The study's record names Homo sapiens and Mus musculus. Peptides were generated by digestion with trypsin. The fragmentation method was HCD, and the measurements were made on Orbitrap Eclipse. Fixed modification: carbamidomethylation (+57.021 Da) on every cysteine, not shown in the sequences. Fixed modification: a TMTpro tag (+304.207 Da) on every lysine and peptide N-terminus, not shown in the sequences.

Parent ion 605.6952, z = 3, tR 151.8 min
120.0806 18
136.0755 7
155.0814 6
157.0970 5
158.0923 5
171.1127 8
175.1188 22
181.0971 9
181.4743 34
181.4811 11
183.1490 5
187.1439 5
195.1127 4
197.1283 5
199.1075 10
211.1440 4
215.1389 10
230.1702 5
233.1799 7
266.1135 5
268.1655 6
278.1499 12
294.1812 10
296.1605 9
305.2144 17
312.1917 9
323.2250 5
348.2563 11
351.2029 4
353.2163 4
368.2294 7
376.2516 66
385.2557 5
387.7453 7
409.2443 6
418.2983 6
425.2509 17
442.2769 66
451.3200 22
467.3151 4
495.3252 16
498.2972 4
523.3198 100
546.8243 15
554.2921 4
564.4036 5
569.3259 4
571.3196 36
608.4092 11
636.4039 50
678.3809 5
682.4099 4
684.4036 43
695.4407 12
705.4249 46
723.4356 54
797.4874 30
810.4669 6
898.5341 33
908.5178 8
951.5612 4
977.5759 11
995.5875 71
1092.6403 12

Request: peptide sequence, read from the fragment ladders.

Given a precursor m/z of 605.6952 and a charge of 3+, the neutral mass equals 1814.064 Da.

For the y series, read from the C-terminus and start from water plus a proton (19.018):
y1 175.1188: +156.1010 = R
y3 385.2557: +210.1369 = a gap, perhaps L/I + P
y4 442.2769: +57.0212 = G
y5 571.3196: +129.0427 = E
y6 684.4036: +113.0840 = L/I
y7 797.4874: +113.0838 = L/I
y8 898.5341: +101.0467 = T
y9 995.5875: +97.0534 = P
y10 1092.6403: +97.0528 = P
Spacing between the final y ion and MH+: 722.43 = a stretch that the mass alone does not identify

Take a proton (1.007) as the start and read the b series from the N-terminus:
b1 376.2516: +375.2443 = A with the terminal +304.21
b2 523.3198: +147.0682 = F
b3 636.4039: +113.0841 = L/I
b4 723.4356: +87.0317 = S

That gives AFLSPPTLLEG[gap 210.1369]R; these steps do not settle the rest. Leu and Ile weigh the same, so both are written L.

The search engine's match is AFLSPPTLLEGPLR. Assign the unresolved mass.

PL accounts for the 210.1369 gap (calc. 210.137).
The whole peptide comes to 1814.063 Da, against 1814.064 measured.

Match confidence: 0.99
Peaks accounted for: 120.0806 Imm-F | 155.0814 GP internal | 158.0923 y1-NH3+ | 171.1127 PT-CO internal | 175.1188 y1+ | 181.0971 PT-H2O internal | 183.1490 PL-CO internal | 187.1439 TL-CO internal | 195.1127 PP internal | 197.1283 TL-H2O internal | 199.1075 PT internal | 211.1440 PL internal | 215.1389 TL internal | 268.1655 GPL internal | 278.1499 PPT-H2O internal | 294.1812 PTL-H2O internal | 296.1605 PPT internal | 305.2144 whole tag | 312.1917 PTL internal | 348.2563 a1+ | 368.2294 y3-NH3+ | 376.2516 b1+ | 385.2557 y3+ | 409.2443 PPTL internal | 425.2509 y4-NH3+ | 442.2769 y4+ | 495.3252 a2+ | 498.2972 y9++ | 523.3198 b2+ | 546.8243 y10++ | 554.2921 y5-NH3+ | 571.3196 y5+ | 608.4092 a3+ | 636.4039 b3+ | 684.4036 y6+ | 695.4407 a4+ | 705.4249 b4-H2O+ | 723.4356 b4+ | 797.4874 y7+ | 898.5341 y8+ | 977.5759 y9-H2O+ | 995.5875 y9+ | 1092.6403 y10+